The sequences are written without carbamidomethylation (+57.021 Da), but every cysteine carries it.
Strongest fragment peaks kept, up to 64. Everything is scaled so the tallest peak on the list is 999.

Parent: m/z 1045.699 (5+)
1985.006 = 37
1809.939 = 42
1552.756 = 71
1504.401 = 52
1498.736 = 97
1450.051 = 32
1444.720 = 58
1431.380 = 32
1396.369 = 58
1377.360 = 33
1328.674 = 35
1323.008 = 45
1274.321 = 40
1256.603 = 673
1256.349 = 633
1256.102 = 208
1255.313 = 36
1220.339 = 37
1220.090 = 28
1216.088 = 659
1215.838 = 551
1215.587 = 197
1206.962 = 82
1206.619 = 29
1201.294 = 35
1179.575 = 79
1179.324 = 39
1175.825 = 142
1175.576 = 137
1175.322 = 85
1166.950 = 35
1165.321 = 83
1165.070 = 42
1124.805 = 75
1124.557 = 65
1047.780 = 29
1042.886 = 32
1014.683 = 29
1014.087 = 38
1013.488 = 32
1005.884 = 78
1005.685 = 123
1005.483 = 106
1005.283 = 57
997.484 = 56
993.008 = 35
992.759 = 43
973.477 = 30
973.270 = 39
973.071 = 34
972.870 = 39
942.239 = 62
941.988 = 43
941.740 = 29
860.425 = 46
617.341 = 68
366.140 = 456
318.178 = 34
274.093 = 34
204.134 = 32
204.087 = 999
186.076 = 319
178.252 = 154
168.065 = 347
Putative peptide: not identified

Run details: Organism: Homo sapiens. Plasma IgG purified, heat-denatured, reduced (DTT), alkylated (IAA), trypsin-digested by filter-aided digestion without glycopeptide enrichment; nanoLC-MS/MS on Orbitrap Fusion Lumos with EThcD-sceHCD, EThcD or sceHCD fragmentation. Sample details: material: blood plasma IgG; clinical group: healthy control. The protein sample was treated with trypsin for digestion. The peptide ions were fragmented by HCD; the mass spectrometer was Orbitrap Fusion Lumos.